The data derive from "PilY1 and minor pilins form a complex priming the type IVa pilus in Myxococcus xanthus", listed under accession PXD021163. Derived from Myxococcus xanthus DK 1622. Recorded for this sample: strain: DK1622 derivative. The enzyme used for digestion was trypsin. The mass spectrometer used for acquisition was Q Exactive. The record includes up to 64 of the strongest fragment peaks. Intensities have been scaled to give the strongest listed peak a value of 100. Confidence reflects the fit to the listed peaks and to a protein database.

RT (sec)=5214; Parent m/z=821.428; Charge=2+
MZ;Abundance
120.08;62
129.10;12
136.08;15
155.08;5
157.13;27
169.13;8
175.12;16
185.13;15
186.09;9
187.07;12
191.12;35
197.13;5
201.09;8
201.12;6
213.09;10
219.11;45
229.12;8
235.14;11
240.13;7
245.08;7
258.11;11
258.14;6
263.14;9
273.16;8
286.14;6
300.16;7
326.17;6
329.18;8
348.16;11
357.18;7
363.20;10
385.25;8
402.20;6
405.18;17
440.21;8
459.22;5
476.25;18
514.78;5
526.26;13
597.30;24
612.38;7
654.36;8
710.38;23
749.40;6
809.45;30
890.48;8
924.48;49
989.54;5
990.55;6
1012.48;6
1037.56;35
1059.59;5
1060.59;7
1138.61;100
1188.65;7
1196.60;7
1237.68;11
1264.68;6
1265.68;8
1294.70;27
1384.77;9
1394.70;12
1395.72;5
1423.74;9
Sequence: FAEGVTLDVLAYTSR, probability 99%
Molecular formula: C74H116N18O24; Calculated monoisotopic mass: 1640.8410 Da; Share of listed intensity explained: 70%; Bond coverage: 12 of 14; Observed mass: 1640.841 Da; Residues whose order the peaks leave open: F1-A2, T13-S14
Ion assignments:
imm F: 120.08
imm Y: 136.08
int LA-CO: 157.13
y1+: 175.12
int LA: 185.13
int EG: 187.07
a2+: 191.12
int AE: 201.09
int VT: 201.12
b2+: 219.11
int GVT-H2O: 240.13
int AEG: 258.11
int GVT: 258.14
int EGV: 286.14
b3+: 348.16
int AEGV: 357.18
y3+: 363.20
b4+: 405.18
y4+: 526.26
y5+: 597.30
y6+: 710.38
y7+: 809.45
y8+: 924.48
y9+: 1037.56
y10+: 1138.61
y11+: 1237.68
y12+: 1294.70
y13+: 1423.74